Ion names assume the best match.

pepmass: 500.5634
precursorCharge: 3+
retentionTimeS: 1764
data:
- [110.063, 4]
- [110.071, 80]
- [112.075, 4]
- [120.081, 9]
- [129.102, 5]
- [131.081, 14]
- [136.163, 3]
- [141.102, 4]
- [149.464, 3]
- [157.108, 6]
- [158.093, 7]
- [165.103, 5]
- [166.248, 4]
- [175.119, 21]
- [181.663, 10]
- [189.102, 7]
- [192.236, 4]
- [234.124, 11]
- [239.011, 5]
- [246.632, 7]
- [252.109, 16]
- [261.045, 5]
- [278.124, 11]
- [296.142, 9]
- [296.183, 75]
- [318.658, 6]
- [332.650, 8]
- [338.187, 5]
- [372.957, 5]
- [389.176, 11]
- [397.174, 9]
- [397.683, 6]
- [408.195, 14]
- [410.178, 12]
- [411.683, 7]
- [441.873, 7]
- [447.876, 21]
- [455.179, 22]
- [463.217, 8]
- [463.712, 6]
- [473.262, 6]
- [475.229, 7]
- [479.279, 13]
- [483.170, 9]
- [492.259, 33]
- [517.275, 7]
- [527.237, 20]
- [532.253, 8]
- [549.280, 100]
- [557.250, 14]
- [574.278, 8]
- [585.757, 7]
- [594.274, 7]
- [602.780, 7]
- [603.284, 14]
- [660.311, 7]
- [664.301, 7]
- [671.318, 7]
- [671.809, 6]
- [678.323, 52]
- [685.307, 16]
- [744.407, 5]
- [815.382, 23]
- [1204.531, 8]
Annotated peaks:
| m/z | ion |
|---|---|
| 175.119 | y1 +R |
| 338.187 | y2 +Y |
| 492.259 | y4 +PG |
| 246.632 | y4^2 |
| 549.280 | y5 +G |
| 678.323 | y6 +E |
| 815.382 | y7 +H |
| 408.195 | y7^2 |
| 602.780 | y10^2 +NFQ |
| 671.318 | y11^2 +H |
| 447.876 | y11^3 |
| 410.178 | b4 |
| 557.250 | b5 +F |
| 685.307 | b6 +Q |
| 411.683 | b7^2 +H |
| 157.108 | y1-H2O |
| 158.093 | y1-NH3 |
| 475.229 | y4-NH3 |
| 532.253 | y5-NH3 |
| 660.311 | y6-H2O |
| 463.217 | y8-H2O^2 |
| 463.712 | y8-NH3^2 |
| 594.274 | y10-NH3^2 |
| 278.124 | b3-H2O |
| 131.081 | a2 |
| 252.109 | int. HN |
| 527.237 | int. HNFQ |
| 110.071 | imm H |
| 120.081 | imm F |
Candidates:
#1 SAHNFQHEGPGYR (firm)
Formula: C65H90N22O20; Calculated mass: 1498.6702 Da; Mass error: -1.2 ppm; Cleavages seen: 10 of 12; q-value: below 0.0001; Protein's organism: Mycobacterium tuberculosis; Neutral mass: 1498.668 Da; Stretches of unproven order: S1-A2, P10-G11

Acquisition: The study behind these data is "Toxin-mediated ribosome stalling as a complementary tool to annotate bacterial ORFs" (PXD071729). Species of origin: Mycobacterium tuberculosis H37Rv. Digestion enzyme: trypsin. Mass spectrometer: Orbitrap Eclipse.